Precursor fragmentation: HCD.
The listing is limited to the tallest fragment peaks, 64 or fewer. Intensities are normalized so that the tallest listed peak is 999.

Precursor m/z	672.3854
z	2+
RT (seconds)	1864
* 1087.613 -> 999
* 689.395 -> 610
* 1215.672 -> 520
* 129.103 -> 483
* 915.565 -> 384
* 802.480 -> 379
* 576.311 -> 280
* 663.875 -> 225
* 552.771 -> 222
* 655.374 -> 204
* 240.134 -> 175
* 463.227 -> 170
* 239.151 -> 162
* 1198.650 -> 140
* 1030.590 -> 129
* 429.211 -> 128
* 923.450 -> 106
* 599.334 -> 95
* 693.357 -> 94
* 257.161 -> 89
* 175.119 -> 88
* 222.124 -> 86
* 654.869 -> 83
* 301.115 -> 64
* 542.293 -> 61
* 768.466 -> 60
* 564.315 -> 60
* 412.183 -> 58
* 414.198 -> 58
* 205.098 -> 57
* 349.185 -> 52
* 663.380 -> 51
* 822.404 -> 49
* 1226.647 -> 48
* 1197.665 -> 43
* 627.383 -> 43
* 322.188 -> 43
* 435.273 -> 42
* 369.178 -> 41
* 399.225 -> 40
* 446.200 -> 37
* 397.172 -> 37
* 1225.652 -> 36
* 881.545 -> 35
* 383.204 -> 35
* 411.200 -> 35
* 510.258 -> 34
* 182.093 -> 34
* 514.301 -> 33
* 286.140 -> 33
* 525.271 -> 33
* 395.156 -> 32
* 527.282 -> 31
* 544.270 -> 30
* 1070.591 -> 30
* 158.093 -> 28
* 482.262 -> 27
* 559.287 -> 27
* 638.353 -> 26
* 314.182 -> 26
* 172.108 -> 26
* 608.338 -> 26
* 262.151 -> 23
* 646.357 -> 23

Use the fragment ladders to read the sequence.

The precursor ion at m/z 672.3854 carries charge 2+, so its neutral mass is 1342.756 Da.

From the C-terminus, the y series, with water plus one proton (19.018) as its origin:
y1 175.119: +156.101 = R
y2 262.151: +87.032 = S
y3 349.185: +87.034 = S
y4 463.227: +114.042 = N
y5 576.311: +113.084 = L/I
y6 689.395: +113.084 = L/I
y7 802.480: +113.085 = L/I
y8 915.565: +113.085 = L/I
y9 1030.590: +115.025 = D
y10 1087.613: +57.023 = G
y11 1215.672: +128.059 = Q
From the last y ion up to MH+: 128.09 = K

The b-ion series, read from the N-terminus, with a start of 1.007 (one proton):
b2 257.161: +256.154 = possibly K + Q (order not shown)
b3 314.182: +57.021 = G
b4 429.211: +115.029 = D
b5 542.293: +113.082 = L/I
b6 655.374: +113.081 = L/I
b7 768.466: +113.092 = L/I
b8 881.545: +113.079 = L/I

The spectrum matches KQGDLIIINSSR, whose calculated mass is 1342.757 Da. These steps cannot tell L from I.

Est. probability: 99%
Peak annotations: 158.093 y1-NH3+, 175.119 y1+, 239.151 b2-H2O+, 240.134 b2-NH3+, 257.161 b2+, 262.151 y2+, 286.140 internal-GDL, 301.115 internal-QGD, 314.182 b3+, 349.185 y3+, 399.225 internal-GDLI, 411.200 b4-H2O+, 412.183 b4-NH3+, 414.198 internal-QGDL, 429.211 b4+, 446.200 y4-NH3+, 463.227 y4+, 514.301 a5+, 525.271 b5-NH3+, 542.293 b5+, 559.287 y5-NH3+, 576.311 y5+, 599.334 y11-H2O++, 608.338 y11++, 627.383 a6+, 638.353 b6-NH3+, 655.374 b6+, 663.380 precursor-H2O++, 663.875 precursor-NH3++, 689.395 y6+, 768.466 b7+, 802.480 y7+, 881.545 b8+, 915.565 y8+, 1030.590 y9+, 1070.591 y10-NH3+, 1087.613 y10+, 1197.665 y11-H2O+, 1198.650 y11-NH3+, 1215.672 y11+